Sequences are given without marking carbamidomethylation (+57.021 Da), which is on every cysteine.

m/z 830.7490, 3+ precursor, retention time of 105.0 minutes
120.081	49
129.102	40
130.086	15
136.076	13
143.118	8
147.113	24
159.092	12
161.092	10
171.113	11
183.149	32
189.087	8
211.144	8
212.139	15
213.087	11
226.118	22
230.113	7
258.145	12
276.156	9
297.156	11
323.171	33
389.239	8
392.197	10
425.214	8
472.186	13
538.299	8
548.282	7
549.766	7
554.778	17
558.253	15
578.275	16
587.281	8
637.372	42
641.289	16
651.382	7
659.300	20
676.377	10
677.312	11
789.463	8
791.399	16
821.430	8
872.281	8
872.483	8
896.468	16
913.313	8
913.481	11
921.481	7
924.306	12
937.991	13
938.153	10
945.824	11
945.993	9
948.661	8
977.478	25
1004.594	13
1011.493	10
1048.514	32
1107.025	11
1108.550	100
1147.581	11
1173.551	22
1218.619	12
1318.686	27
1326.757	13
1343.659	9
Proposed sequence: TVYHGLDTQTGVAVAWCELLEK
Match probability: 90%
Lower-ranked matches: none
Theoretical neutral mass: 2489.2261 Da | Intensity explained: 29% | Bonds covered: 9 of 21 | Taxon: Trichoplusia ni | Order not fixed by the main ion series: T1-G11, C17-L19
Labelled peaks:
120.081	49 ?
129.102	40 y1-H2O
130.086	15 y1-NH3
136.076	13 immonium Y
143.118	8 ?
147.113	24 y1
159.092	12 immonium W
161.092	10 ?
171.113	11 ?
183.149	32 ?
189.087	8 ?
211.144	8 ?
212.139	15 ?
213.087	11 ?
226.118	22 ?
230.113	7 ?
258.145	12 y2-H2O
276.156	9 y2
297.156	11 ?
323.171	33 ?
389.239	8 y3
392.197	10 ?
425.214	8 ?
472.186	13 ?
538.299	8 ?
548.282	7 ?
549.766	7 b10-H2O²⁺
554.778	17 ?
558.253	15 ?
578.275	16 b11-H2O²⁺
587.281	8 b11²⁺
637.372	42 ?
641.289	16 ?
651.382	7 ?
659.300	20 ?
676.377	10 ?
677.312	11 ?
789.463	8 ?
791.399	16 y6
821.430	8 ?
872.281	8 ?
872.483	8 ?
896.468	16 ?
913.313	8 ?
913.481	11 ?
921.481	7 ?
924.306	12 ?
937.991	13 ?
938.153	10 ?
945.824	11 ?
945.993	9 ?
948.661	8 ?
977.478	25 y7
1004.594	13 ?
1011.493	10 ?
1048.514	32 y8
1107.025	11 ?
1108.550	100 ?
1147.581	11 y9
1173.551	22 b11
1218.619	12 y10
1318.686	27 ?
1326.757	13 ?
1343.659	9 b13

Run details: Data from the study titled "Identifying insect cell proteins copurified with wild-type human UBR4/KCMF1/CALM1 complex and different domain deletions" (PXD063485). Material from Trichoplusia ni was analysed. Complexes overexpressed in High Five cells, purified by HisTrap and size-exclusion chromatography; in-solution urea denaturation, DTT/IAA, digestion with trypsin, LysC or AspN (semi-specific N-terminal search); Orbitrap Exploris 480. Enzyme: trypsin. Note that the data were acquired on Orbitrap Exploris 480 with HCD fragmentation.